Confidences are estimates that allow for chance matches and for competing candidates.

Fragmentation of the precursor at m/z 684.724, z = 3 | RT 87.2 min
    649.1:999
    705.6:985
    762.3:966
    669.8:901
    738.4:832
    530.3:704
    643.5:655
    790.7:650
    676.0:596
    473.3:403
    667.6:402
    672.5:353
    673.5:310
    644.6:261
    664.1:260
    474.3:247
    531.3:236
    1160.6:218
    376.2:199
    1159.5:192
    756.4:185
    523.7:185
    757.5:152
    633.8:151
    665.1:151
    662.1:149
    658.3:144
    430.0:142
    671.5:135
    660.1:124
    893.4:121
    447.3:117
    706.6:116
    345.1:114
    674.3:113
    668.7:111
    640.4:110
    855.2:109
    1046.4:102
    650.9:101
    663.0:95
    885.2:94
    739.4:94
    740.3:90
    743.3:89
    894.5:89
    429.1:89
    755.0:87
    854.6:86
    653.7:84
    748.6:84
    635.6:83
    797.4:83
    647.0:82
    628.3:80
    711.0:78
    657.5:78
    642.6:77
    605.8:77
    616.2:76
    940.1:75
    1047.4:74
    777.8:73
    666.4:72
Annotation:
ion	m/z
y1+ +K[TMT6plex]	376.2
y2+ +P	473.3
y3+ +G	530.3
y4+ +L	643.5
y5+ +L	756.4
y6+ +H	893.4
y6++	447.3
y13++	854.6
b1+ +[TMT6plex]-N[Deamidated]	345.1
b7+	1046.4
b7++	523.7
b8+ +L	1159.5
b9++ +H	649.1
b10++ +L	705.6
b11++ +L	762.3
b12++ +G	790.7
y5-H2O+	738.4
y3+ M+1	531.3
y4+ M+1	644.6
y5-H2O+ M+1	739.4
y6+ M+1	894.5
b7+ M+1	1047.4
Peptide: [TMT6plex]-N[Deamidated]EVDMQVLHLLGPK[TMT6plex]
Match confidence: 0.98
Calculated mass: 2051.1491 Da
Matched intensity: 55%
Cleavages seen: 8 of 13
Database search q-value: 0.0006
Protein match: Glutamine--tRNA ligase (Qars1, Q8BML9)
Location: 167-180
Protein's organism: Mus musculus
Order taken from the database: E2-V7

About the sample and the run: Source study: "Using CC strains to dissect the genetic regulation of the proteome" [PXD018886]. The sample was sourced from Mus musculus. Proteolytic enzyme: trypsin. Spectra from Orbitrap Fusion Lumos, fragmentation method CID. Fragment m/z values are accurate only to about 0.5.